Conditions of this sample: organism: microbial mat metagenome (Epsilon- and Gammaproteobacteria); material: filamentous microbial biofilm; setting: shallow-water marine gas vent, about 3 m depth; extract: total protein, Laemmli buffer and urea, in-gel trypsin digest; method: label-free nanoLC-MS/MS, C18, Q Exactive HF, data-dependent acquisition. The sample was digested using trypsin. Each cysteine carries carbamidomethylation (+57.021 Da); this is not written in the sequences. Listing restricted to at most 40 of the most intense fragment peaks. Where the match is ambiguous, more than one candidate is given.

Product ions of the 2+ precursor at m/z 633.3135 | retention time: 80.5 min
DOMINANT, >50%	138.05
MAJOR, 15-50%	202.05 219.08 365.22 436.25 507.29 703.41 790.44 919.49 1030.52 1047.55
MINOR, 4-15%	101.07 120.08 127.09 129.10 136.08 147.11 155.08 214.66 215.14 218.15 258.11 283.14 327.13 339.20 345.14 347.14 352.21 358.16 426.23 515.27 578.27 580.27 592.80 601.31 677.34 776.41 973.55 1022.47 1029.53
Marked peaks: 147.11 (y1) | 218.15 (y2) | 365.22 (y3) | 436.25 (y4) | 507.29 (y5) | 703.41 (y7) | 352.21 (y7++) | 790.44 (y8) | 919.49 (y9) | 1047.55 (y10) | 219.08 (b2) | 347.14 (b3) | 129.10 (y1-H2O) | 1029.53 (y10-H2O) | 1030.52 (y10-NH3) | 515.27 (y10-H2O++) | 155.08 (b2-CH4SO) | 283.14 (b3-CH4SO) | 601.31 (parent-CH4SO++) | 258.11 (int QE) | 327.13 (int QES-H2O) | 339.20 (int PVAA) | 345.14 (int QES) | 101.07 (immonium Q) | 120.08 (immonium F)
What it could be:
* AM(ox)QESPVAAFAK (prob. 0.99)
PTMs: oxidation on M2
Calculated monoisotopic mass: 1264.6122 Da
Error: +0.2 ppm
Bond coverage: 9 of 11
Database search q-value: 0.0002
Residues the ladder does not order: A1-M2, P6-V7